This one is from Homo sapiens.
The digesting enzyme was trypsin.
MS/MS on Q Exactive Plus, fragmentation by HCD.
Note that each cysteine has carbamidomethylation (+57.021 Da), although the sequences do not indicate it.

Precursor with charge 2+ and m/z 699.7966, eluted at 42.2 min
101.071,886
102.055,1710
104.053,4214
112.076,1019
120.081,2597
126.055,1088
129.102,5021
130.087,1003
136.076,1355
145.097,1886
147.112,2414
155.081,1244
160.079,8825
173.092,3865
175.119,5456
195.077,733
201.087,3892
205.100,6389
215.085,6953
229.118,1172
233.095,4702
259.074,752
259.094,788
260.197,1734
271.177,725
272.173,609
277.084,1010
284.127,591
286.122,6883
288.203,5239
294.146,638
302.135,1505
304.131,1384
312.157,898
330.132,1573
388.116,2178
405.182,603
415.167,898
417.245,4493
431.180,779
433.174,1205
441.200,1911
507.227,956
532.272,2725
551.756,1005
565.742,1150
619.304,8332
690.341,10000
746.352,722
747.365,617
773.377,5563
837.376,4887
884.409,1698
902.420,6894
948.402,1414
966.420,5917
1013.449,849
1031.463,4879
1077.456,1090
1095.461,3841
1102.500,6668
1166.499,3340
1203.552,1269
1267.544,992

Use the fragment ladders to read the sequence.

A precursor at m/z 699.7966 with charge 2+ means a neutral mass of 1397.579 Da.

y series, read from the C-terminus, beginning at water plus a proton (19.018):
y1 175.119: +156.101 = R
y2 288.203: +113.084 = L/I
y3 417.245: +129.042 = E
y4 532.272: +115.027 = D
y5 619.304: +87.032 = S
y6 690.341: +71.037 = A
y7 837.376: +147.035 = M(+15.99)
y8 966.420: +129.044 = E
y9 1095.461: +129.041 = E
y10 1166.499: +71.038 = A
y11 1267.544: +101.045 = T
Spacing between the final y ion and MH+: 131.04 = M

b series, read from the N-terminus, beginning at a proton (1.007):
b2 233.095: +232.088 = possibly M + T
b3 304.131: +71.036 = A
b4 433.174: +129.043 = E

The peptide comes out as MTAEEM[Oxidation]ASDELR, calculated mass 1397.580 Da. These steps cannot tell L from I.

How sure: 99%
Fragment ions:
immonium E	102.06
immonium M	104.05
int. TA-CO	145.10
int. TA-H2O	155.08
int. TA	173.09
y1	175.12
int. AE	201.09
a2	205.10
b2-H2O	215.09
b2	233.10
int. EM[Oxidation]-H2O	259.07
int. EE	259.09
y2-NH3	271.18
int. EM[Oxidation]	277.08
b3-H2O	286.12
y2	288.20
int. TAE	302.14
b3	304.13
int. AEE	330.13
a4	405.18
b4-H2O	415.17
y3	417.25
int. TAEE	431.18
b4	433.17
y4	532.27
y5	619.30
y6	690.34
y7-CH4SO	773.38
y7	837.38
y8-CH4SO	902.42
y8-H2O	948.40
y8	966.42
y9-CH4SO	1031.46
y9-H2O	1077.46
y9	1095.46
y10-CH4SO	1102.50
y10	1166.50
y11-CH4SO	1203.55
y11	1267.54